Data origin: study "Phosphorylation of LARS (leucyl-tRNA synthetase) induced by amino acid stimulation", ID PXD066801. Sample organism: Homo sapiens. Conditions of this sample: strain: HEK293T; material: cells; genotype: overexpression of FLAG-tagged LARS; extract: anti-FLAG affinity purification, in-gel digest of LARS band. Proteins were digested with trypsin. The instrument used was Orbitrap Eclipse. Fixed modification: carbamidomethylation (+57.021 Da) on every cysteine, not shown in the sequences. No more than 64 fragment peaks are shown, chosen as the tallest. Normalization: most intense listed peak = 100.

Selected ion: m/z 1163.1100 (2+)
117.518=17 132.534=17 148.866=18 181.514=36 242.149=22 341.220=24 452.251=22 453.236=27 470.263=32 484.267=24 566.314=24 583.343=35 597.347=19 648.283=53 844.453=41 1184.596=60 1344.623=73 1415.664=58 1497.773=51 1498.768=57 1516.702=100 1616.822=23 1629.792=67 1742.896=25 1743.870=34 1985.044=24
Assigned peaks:
242.149 b2
341.220 b3
452.251 b4-H2O
453.236 b4-NH3
470.263 b4
566.314 b5-NH3
583.343 b5
844.453 y7
1184.596 y10
1344.623 y11
1415.664 y12
1516.702 y13
1629.792 y14
1742.896 y15
Candidate: QLVEIILTACPQDLIQAEDR (high)
PTMs: only the fixed ones
Chemical formula: C100H169N27O34S
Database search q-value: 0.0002
Protein: Nuclear pore complex protein Nup205 (NUP205, Q92621)
Organism: Homo sapiens
Measured neutral mass: 2324.205 Da
Residues the ladder does not order: Q1-L2, P11-D13, L14-R20